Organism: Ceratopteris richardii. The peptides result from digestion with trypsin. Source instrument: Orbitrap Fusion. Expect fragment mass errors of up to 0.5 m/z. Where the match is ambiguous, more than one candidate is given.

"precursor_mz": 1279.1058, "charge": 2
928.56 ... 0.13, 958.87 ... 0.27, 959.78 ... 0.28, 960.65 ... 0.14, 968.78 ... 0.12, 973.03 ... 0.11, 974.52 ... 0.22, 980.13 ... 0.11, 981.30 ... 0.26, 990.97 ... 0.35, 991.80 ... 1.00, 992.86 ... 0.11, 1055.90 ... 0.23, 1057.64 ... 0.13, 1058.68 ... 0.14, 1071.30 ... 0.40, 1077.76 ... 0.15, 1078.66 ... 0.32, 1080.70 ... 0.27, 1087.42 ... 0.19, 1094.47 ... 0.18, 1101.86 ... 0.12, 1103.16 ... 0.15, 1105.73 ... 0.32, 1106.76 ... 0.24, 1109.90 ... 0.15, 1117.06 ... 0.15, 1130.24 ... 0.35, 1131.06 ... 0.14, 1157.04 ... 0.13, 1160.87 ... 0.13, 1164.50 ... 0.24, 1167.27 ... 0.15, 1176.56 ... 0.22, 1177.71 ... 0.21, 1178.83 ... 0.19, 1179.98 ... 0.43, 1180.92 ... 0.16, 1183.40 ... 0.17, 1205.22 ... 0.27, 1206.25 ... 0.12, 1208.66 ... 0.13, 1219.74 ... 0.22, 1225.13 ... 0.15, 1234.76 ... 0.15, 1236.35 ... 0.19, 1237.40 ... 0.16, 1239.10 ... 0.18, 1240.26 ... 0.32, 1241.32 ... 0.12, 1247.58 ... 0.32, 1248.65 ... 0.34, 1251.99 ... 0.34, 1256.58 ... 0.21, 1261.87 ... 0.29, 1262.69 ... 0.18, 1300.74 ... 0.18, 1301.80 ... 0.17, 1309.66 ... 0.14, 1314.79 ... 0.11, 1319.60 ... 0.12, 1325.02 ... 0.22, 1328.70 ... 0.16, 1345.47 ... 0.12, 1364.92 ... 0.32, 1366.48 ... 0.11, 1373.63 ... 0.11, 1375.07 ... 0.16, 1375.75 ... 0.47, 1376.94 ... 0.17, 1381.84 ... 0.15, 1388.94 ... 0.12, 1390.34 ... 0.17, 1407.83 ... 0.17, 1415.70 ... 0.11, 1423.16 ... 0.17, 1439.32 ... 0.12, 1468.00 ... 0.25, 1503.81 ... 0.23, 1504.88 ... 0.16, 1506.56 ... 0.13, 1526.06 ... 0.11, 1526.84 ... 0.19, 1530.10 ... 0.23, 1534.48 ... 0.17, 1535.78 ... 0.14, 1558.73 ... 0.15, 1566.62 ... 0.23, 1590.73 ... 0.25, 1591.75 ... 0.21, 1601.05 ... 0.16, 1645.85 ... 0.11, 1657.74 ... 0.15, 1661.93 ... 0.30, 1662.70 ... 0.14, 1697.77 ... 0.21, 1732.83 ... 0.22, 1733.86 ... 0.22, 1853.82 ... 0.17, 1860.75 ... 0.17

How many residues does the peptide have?
25 residues in total.

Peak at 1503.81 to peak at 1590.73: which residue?
Gap: 86.92 | Match: serine (S) | Residue mass: 87.03

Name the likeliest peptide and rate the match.
M[Oxidation]VVSTYQAASGAGAAAMAELEQQTR (prob. 0.99)

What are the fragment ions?
974.52 y8+; 1105.73 y9+; 1176.56 y10+; 1247.58 y11+; 1375.75 y13+; 1503.81 y15+; 1590.73 y16+; 1661.93 y17+; 1732.83 y18+; 1381.84 b15+; 1094.47 b11-NH3+; 1106.76 y9+ 13C; 1177.71 y10+ 13C; 1376.94 y13+ 13C; 1504.88 y15+ 13C; 1591.75 y16+ 13C; 1733.86 y18+ 13C

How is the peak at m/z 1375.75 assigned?
m/z 1375.75 represents y13+, namely the last 13 residues (GAAAMAELEQQTR), charge 1+.

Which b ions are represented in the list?
b15.

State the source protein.
aspartate-semialdehyde dehydrogenase (KP509_32G002900, A0A8T2QSM0), residues 205 to 229.

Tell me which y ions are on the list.
y8, y9, y10, y11, y13, y15, y16, y17 and y18.